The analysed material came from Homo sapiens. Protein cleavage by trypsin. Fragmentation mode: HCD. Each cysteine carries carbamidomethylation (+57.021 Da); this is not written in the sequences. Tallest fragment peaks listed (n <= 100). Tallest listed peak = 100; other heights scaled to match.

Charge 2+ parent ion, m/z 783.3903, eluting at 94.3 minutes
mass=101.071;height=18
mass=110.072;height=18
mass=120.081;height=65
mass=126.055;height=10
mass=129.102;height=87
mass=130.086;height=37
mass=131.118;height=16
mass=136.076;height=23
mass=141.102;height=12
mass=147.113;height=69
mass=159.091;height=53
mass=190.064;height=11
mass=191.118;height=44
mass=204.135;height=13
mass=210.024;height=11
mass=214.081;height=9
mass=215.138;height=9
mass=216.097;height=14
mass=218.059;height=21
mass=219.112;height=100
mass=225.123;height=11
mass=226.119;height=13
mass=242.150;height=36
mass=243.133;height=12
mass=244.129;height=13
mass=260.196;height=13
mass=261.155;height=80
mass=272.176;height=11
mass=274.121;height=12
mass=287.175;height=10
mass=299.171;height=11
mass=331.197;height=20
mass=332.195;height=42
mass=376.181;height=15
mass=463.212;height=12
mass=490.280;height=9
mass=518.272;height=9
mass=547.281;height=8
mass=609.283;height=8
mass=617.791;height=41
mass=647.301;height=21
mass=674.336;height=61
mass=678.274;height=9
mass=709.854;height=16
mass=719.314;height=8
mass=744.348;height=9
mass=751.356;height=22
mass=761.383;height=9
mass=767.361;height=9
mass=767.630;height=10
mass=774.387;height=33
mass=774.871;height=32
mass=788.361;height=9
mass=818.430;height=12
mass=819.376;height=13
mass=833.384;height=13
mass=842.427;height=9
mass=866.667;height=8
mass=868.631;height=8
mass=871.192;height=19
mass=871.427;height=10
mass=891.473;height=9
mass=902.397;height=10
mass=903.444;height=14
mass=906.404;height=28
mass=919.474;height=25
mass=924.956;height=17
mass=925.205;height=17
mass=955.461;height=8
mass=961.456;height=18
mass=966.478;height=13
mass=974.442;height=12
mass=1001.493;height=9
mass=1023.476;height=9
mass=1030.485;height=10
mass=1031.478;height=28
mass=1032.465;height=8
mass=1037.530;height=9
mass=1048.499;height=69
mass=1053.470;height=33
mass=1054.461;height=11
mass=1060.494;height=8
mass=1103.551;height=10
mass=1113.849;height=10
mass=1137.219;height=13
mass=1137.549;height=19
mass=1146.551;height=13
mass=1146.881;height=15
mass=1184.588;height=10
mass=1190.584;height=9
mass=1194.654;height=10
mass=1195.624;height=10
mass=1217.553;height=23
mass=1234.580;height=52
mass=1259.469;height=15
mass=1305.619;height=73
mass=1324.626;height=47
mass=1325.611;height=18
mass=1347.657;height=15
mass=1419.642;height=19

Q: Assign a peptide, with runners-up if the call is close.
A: FALWSGRTPSSDNK
ID confidence: 99%
Lower-ranked matches: none found

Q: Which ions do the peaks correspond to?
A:
120.081 immonium F
129.102 y1-18
130.086 y1-17
147.113 y1
159.091 immonium W
191.118 a2
219.112 b2
244.129 y2-17
261.155 y2
332.195 b3
376.181 y3
463.212 y4
490.280 a4
518.272 b4
609.283 y11-17^2+
617.791 y11^2+
647.301 y6
674.336 y12^2+
709.854 y13^2+
774.387 p-18^2+
774.871 p-17^2+
818.430 b7
919.474 b8
961.456 y9
1030.485 y10-18
1031.478 y10-17
1048.499 y10
1103.551 b10
1190.584 b11
1217.553 y11-17
1234.580 y11
1305.619 b12
1347.657 y12
1419.642 b13

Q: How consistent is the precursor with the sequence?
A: +1.7 ppm, based on a calculated m/z of 783.3890.

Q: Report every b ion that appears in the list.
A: b2, b3, b4, b7, b8, b10, b11, b12 and b13.

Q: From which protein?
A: Kalirin (KALRN, O60229), residues 1544 to 1557.